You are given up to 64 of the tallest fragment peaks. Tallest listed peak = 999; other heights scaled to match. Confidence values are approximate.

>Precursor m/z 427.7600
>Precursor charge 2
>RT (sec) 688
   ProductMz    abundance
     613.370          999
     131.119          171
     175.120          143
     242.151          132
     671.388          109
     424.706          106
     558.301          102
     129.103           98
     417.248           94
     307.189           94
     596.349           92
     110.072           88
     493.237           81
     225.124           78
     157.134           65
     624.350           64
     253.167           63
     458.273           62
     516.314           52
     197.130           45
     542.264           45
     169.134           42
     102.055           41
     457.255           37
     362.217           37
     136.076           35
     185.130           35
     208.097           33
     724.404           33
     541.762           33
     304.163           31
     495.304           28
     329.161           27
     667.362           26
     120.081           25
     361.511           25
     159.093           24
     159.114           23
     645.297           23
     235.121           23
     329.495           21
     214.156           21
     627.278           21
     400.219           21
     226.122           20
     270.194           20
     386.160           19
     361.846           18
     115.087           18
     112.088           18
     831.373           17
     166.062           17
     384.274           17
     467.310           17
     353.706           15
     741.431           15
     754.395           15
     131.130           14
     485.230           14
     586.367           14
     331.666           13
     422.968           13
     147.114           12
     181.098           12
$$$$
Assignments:
175.120 → y1
304.163 → y2
417.248 → y3
516.314 → y4
613.370 → y5
307.189 → y5++
741.431 → y6
242.151 → b2
400.219 → y3-NH3
596.349 → y5-NH3
724.404 → y6-NH3
225.124 → b2-NH3
214.156 → a2
169.134 → internal PV-CO
197.130 → internal PV
226.122 → internal QP
102.055 → immonium E
112.088 → immonium R-NH3
What it could be:
1. IQPVIER [99%]
Mods: none
Molecular formula: C38H67N11O11
Monoisotopic mass: 853.5022 Da
Error: +3.9 ppm
Share of listed intensity explained: 52%
Bonds covered: 6 of 6
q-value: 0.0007
Protein match: histidine kinase (DEACI_0176, A0A8S0Y4C4)
Protein positions: 313-319
Order not shown by the fragments: none

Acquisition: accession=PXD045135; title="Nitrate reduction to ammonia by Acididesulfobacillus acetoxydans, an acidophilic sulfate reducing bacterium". Organism: Acididesulfobacillus acetoxydans. Experimental condition: strain: DSM 29876; material: cells; medium: anoxic basal medium with glycerol and yeast extract; time: mid-exponential phase; treatment: nitrate as electron acceptor (20 mM nitrate). The protease here was trypsin. Note that the data were acquired on Orbitrap Exploris 480 with HCD fragmentation.